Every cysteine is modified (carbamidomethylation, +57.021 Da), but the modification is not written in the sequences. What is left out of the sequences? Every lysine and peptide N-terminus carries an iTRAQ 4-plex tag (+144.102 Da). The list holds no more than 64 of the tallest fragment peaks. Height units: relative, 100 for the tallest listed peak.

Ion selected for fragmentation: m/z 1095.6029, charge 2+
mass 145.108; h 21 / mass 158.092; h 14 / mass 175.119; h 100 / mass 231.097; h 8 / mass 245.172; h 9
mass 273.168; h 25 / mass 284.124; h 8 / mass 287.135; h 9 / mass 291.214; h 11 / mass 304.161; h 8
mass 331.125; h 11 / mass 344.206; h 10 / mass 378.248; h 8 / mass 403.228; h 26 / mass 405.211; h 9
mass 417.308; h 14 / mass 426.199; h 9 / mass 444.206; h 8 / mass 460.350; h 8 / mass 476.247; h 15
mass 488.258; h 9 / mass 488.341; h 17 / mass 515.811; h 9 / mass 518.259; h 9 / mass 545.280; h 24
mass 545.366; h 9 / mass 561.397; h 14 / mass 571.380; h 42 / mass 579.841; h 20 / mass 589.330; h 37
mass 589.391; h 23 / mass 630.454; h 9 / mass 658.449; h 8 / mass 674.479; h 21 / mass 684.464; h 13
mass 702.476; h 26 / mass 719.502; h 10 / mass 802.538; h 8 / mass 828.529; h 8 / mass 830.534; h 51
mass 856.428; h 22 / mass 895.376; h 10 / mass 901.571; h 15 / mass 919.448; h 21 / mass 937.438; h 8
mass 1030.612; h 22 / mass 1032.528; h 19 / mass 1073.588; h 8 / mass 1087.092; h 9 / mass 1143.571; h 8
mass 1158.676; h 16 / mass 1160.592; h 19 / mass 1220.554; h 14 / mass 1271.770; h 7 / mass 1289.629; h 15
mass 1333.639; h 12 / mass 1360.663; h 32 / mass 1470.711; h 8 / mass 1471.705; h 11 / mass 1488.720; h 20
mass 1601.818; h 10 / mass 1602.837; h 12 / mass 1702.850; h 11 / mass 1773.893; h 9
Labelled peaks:
| m/z | ion |
|---|---|
| 145.108 | tag ion |
| 158.092 | y1-NH3 |
| 175.119 | y1 |
| 231.097 | int TE |
| 287.135 | y2-NH3 |
| 304.161 | y2 |
| 331.125 | int SNE |
| 405.211 | y3 |
| 417.308 | b1 |
| 444.206 | int LSNE |
| 460.350 | a2 |
| 476.247 | y4 |
| 488.341 | b2 |
| 561.397 | a3 |
| 571.380 | b3-H2O |
| 579.841 | b8(2+) |
| 589.330 | y5 |
| 589.391 | b3 |
| 674.479 | a4 |
| 684.464 | b4-H2O |
| 702.476 | b4 |
| 802.538 | a5 |
| 830.534 | b5 |
| 901.571 | b6 |
| 919.448 | y8 |
| 1030.612 | b7 |
| 1032.528 | y9 |
| 1087.092 | precursor-NH3(2+) |
| 1143.571 | y10-NH3 |
| 1158.676 | b8 |
| 1160.592 | y10 |
| 1271.770 | b9 |
| 1289.629 | y11 |
| 1360.663 | y12 |
| 1470.711 | y13-H2O |
| 1471.705 | y13-NH3 |
| 1488.720 | y13 |
| 1601.818 | y14 |
| 1702.850 | y15 |
| 1773.893 | y16 |
Putative IDs:
1. KATLQAEQLSNELATER | 0.99
Modifications: only the fixed ones
Chemical formula: C87[13C]6H160N26[15N]2O32
Calculated mass: 2189.1895 Da
Mass error: +0.8 ppm
Cleavages seen: 14 of 16
Protein: Myosin-11 (Myh11, O08638)
Position in protein: 1761-1777
Organism: Mus musculus
Observed mass: 2189.191 Da

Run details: organism=Mus musculus. The peptides come from proteins digested with trypsin. Run on Q Exactive.